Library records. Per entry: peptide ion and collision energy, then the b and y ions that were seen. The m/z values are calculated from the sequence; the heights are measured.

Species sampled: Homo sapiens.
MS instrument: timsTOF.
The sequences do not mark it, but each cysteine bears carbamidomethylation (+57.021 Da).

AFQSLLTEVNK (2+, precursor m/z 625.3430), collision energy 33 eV
219.113	6	b2
261.156	38	y2
347.171	15	b3
360.224	12	y3
434.203	13	b4
489.267	20	y4
547.287	18	b5
590.314	100	y5
660.372	7	b6
703.398	42	y6
816.483	24	y7
890.462	20	b8
903.515	25	y8
989.530	14	b9
1031.573	9	y9

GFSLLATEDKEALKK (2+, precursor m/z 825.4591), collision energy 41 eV
275.208	65	y2
459.329	62	y4
518.297	78	b5
589.334	100	b6
716.466	43	y6
819.425	54	b8
831.493	71	y7
960.536	36	y8
1061.584	67	y9
1062.547	56	b10
1132.621	61	y10
1191.589	28	b11
1245.705	38	y11
1262.626	21	b12
1375.710	56	b13

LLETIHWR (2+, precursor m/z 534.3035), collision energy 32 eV
227.175	51	b2
356.218	27	b3
361.198	68	y2
457.266	76	b4
498.257	53	y3
570.350	33	b5
611.341	26	y4
712.389	45	y5
841.432	100	y6
954.516	41	y7

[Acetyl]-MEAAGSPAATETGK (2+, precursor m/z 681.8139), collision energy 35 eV
303.101	37	b2
374.138	40	b3
434.225	33	y4
445.175	68	b4
502.197	29	b5
535.272	42	y5
589.229	9	b6
606.309	10	y6
677.346	17	y7
774.399	100	y8
861.431	17	y9
918.453	35	y10
989.490	34	y11
1060.527	12	y12
1189.570	11	y13

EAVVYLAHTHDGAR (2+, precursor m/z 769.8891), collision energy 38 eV
201.087	84	b2
300.155	74	b3
303.178	54	y3
399.224	29	b4
555.263	23	y5
562.287	53	b5
656.311	50	y6
675.371	21	b6
746.408	72	b7
793.370	35	y7
864.407	52	y8
883.467	44	b8
977.491	100	y9
984.515	19	b9
1121.574	36	b10
1140.554	23	y10
1236.601	23	b11
1239.623	16	y11
1338.691	29	y12
1364.659	31	b13